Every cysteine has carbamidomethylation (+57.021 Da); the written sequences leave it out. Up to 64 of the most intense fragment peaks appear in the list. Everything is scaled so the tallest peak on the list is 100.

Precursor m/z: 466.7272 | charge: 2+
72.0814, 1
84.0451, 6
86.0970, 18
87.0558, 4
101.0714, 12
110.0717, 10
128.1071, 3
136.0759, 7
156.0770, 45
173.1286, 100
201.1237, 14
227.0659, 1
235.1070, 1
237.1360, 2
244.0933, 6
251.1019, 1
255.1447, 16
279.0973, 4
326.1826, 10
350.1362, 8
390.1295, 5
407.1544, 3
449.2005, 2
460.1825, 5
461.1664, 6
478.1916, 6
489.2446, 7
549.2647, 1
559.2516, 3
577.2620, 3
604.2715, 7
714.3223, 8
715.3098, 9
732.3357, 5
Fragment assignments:
a(2)	173.13
y(1)	156.08
imm L/I	86.10
y(2)	255.14
b(2)	201.12
imm Q	101.07
imm H	110.07
y(3)	326.18
y(6)-NH3	715.31
y(6)-H2O	714.32
int(DYA)	350.14
y(5)	604.27
y(4)	489.24
imm Y	136.08
int(QDYA)	478.19
imm Q-NH3	84.05
int(QD)	244.09
y(6)	732.34
int(DY)	279.10
int(QDY)	407.15
y(2)-H2O	237.14
int(DYAV)	449.20
imm V	72.08
int(DY-CO)	251.10
int(YA)	235.11
Plausible peptides:
1. SLQDYAVH | 99%
PTMs: none
Elemental formula: C41H61N11O14
Calculated mass: 931.4399 Da
Precursor mass error: -0.1 ppm
Backbone bonds with an ion: 6 of 7
Specificity: one end was not made by the enzyme
Order taken from the database: S1-L2

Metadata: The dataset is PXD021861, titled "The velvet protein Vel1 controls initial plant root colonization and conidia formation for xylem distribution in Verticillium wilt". Species sampled: Verticillium dahliae JR2. Mycelium grown 72 h in potato dextrose medium; lysate GFP-Trap pull-down, glycine elution, chloroform-methanol precipitation, RapiGest, trypsin digestion, StageTip cleanup; nanoLC on PepMap C18 50 cm column, Q Exactive HF, HCD, label-free quantification. The sample: strain: JR2; material: mycelium; medium: potato dextrose medium; time: 72 h growth; extract: GFP-Trap affinity pull-down. The digest was prepared with trypsin. The instrument in this experiment was Q Exactive HF. The software merged each recognised isotope cluster into one peak at charge 1.